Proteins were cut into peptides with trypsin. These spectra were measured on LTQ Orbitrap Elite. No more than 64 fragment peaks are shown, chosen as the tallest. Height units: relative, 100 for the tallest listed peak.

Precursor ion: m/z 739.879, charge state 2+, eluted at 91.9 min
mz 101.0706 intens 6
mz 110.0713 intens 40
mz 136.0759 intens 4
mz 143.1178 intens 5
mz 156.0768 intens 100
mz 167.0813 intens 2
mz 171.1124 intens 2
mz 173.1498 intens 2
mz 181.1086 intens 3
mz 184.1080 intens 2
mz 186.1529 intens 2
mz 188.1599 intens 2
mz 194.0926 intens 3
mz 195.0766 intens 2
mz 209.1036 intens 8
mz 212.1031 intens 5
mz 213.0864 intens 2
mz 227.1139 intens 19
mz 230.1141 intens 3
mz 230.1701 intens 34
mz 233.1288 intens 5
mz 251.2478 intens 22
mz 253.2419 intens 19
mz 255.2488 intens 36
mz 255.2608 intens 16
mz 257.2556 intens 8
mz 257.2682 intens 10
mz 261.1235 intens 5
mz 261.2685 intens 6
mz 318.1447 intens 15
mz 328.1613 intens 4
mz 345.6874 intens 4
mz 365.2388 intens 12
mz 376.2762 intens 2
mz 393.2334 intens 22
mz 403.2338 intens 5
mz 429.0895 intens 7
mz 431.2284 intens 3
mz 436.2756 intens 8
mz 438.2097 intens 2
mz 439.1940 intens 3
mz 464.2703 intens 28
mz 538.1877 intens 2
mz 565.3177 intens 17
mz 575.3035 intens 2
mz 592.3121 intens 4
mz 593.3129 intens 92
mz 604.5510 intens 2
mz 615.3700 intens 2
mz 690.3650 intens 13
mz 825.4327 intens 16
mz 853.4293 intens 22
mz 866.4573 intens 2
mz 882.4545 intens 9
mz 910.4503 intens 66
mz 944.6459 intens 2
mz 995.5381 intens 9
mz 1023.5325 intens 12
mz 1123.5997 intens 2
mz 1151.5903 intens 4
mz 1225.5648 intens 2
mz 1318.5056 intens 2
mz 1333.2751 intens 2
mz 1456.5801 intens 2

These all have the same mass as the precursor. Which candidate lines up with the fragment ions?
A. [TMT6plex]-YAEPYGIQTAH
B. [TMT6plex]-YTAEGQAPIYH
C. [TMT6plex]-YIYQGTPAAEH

Option A, [TMT6plex]-YAEPYGIQTAH.

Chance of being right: 0.99
Peak labels: Q immonium at 101.0706; H immonium at 110.0713; Y immonium at 136.0759; int GI-CO at 143.1178; y1 at 156.0768; int GI at 171.1124; y2-H2O at 209.1036; int QT-H2O at 212.1031; y2 at 227.1139; int QT at 230.1141; whole tag at 230.1701; int PY-CO at 233.1288; int PY at 261.1235; int PYG at 318.1447; y3 at 328.1613; a1 at 365.2388; b1 at 393.2334; int PYGI at 431.2284; a2 at 436.2756; y4-H2O at 438.2097; y4-NH3 at 439.1940; b2 at 464.2703; a3 at 565.3177; b3-H2O at 575.3035; b3 at 593.3129; b4 at 690.3650; a5 at 825.4327; b5 at 853.4293; a6 at 882.4545; b6 at 910.4503; a7 at 995.5381; b7 at 1023.5325; a8 at 1123.5997; b8 at 1151.5903